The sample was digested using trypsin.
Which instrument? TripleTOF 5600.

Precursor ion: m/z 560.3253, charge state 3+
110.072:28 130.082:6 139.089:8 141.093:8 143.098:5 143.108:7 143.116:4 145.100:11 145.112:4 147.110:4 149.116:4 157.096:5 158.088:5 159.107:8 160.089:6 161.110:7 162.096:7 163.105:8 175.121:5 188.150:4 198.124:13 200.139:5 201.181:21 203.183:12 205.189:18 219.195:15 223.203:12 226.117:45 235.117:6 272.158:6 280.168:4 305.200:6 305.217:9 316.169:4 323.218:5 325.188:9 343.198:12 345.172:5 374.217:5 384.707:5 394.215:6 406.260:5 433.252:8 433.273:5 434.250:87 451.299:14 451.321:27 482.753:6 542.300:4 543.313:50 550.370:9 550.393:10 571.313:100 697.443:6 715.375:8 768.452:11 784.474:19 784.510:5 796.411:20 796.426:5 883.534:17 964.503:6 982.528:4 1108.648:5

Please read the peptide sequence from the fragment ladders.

The precursor has m/z 560.3253 and charge 3+, which gives a neutral mass of 1677.954 Da.

The y series is read from the C-terminus and starts from water plus a proton (19.018):
y1 451.321: +432.303 = K(+304.21)
y2 550.393: +99.072 = V
y3 697.443: +147.050 = F
y4 784.474: +87.031 = S
y 1108.648: +324.174 = a gap, not read here
Final y -> MH+: 570.31 = a gap that may be E + H, after taking off the terminal +304.21 (this step gives no order)

b-ion series, N-terminus onward, starting at 1.007 (a proton):
b1 434.250: +433.243 = E with the terminal +304.21
b2 571.313: +137.063 = H
b4 796.426: +225.113 = a gap that may be P + Q (this step gives no order)
b6 982.528: +186.102 = a gap that may be S + V (this step gives no order)
MH+ minus water minus the last b ion: 678.42 = a gap, not read here

From b 796.426, y 784.474 and the neutral mass: 99.07 = V

Together the steps give [iTRAQ8plex]-EH[225.113 Da]VSFVK[iTRAQ8plex], with each open stretch written as its mass.

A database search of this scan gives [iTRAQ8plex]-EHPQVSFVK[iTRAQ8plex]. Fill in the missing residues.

PQ weighs 225.111, for the gap of 225.113.
Peptide mass: 1677.966 Da (calculated).

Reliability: 99%
Peak annotations: {"110.07": "imm(H)", "198.12": "int PQ-28", "226.12": "int PQ", "235.12": "int HP", "325.19": "int PQV", "406.26": "a_1", "433.27": "y_5-18^2", "434.25": "b_1", "451.32": "y_1", "482.75": "b_6-18^2", "543.31": "a_2", "550.39": "y_2", "571.31": "b_2", "697.44": "y_3", "784.47": "y_4", "796.43": "b_4", "964.50": "b_6-18", "982.53": "b_6", "1108.65": "y_7"}